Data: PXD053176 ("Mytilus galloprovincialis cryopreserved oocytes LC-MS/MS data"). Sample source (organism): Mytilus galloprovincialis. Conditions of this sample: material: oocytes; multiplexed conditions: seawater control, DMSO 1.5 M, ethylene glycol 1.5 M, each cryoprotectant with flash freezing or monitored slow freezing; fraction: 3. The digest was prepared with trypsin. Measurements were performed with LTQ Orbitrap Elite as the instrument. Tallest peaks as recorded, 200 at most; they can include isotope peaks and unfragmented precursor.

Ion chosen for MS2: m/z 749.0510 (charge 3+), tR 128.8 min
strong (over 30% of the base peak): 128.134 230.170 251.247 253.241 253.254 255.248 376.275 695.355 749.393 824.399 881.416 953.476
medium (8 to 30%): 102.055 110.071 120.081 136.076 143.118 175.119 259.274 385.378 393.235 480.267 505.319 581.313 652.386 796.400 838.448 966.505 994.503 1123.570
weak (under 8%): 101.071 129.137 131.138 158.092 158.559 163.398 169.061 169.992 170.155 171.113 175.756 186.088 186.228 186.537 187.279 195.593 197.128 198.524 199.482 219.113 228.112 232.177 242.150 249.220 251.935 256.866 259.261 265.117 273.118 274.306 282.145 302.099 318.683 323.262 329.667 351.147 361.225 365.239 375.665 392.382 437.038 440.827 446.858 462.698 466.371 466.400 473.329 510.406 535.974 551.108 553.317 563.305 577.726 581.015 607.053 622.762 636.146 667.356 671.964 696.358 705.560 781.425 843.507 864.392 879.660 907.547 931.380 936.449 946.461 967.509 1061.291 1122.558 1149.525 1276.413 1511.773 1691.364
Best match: [+229.1629]-YSTNEGLQGLDGEFEK[+229.1629] [99%]
Molecular formula: C93[13C]8H155N21[15N]2O34
Calculated monoisotopic mass: 2244.1316 Da
Share of listed intensity explained: 56%
Order taken from the database: G9-L10
Matched peaks:
imm(Q): 101.071
imm(E): 102.055
imm(F): 120.081
reporter ion: 128.134
reporter ion: 129.137
reporter ion: 131.138
imm(Y): 136.076
int. GL-CO: 143.118
int. QG-CO: 158.092
int. GL: 171.113
int. QG: 186.088
intact tag: 230.170
int. LQ: 242.150
int. DGE: 302.099
a1: 365.239
y1: 376.275
b1: 393.235
b2: 480.267
y2: 505.319
a3: 553.317
b3-H2O: 563.305
b3: 581.313
y3: 652.386
a4: 667.356
b4: 695.355
b4 isotope: 696.358
y4: 781.425
a5: 796.400
b5: 824.399
y5: 838.448
b6-NH3: 864.392
b6: 881.416
y6-NH3: 936.449
y6: 953.476
a7: 966.505
a7 isotope: 967.509
b7: 994.503
b8: 1122.558
y8: 1123.570